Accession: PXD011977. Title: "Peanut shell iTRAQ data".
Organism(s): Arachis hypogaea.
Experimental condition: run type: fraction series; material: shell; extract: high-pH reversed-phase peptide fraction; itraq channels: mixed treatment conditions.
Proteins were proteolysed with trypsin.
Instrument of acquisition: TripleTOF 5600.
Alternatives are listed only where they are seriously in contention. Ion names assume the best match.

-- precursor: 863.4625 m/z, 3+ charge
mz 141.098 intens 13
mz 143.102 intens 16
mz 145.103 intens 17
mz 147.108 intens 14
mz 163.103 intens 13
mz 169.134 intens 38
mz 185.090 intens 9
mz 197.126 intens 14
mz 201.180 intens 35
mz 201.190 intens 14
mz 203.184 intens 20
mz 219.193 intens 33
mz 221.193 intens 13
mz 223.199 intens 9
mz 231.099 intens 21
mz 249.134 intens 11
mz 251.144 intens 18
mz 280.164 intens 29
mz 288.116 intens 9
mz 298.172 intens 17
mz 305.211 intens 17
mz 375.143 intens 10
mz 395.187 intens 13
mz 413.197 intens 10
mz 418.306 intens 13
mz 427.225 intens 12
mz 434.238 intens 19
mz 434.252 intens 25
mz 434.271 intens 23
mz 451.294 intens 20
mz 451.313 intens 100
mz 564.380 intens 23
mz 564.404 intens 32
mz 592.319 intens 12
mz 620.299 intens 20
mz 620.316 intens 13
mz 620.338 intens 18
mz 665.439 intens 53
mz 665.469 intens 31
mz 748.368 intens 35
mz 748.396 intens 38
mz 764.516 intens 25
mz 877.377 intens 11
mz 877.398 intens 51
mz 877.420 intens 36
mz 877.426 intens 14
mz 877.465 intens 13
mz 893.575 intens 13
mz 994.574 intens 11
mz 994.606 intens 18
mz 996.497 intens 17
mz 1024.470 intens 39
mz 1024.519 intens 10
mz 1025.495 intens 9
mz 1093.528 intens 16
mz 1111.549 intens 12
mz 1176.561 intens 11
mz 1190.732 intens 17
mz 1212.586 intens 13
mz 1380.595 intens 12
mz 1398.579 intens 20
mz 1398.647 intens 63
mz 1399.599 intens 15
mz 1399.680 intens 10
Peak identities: 451.31 -> y1; 1398.65 -> b10; 665.44 -> y3; 1024.47 -> b6; 877.42 -> b5; 748.37 -> b4; 564.40 -> y2; 764.52 -> y4; 434.25 -> b1; 994.61 -> y6; 305.21 -> whole tag; 1190.73 -> y8; 996.50 -> a6; 1093.53 -> b7-H2O; 893.58 -> y5; 1212.59 -> b8; 620.32 -> b3; 592.32 -> a3; 1380.60 -> b10-H2O; 288.12 -> internal-TAD
Rank 1: (+304.21)-EGEQEFSTADPVTEVTIK(+304.21) (almost certain)
Explained intensity: 42%; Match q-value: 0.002; Order not shown by the fragments: G2-E3, S7-T8, A9-D10, P11-V12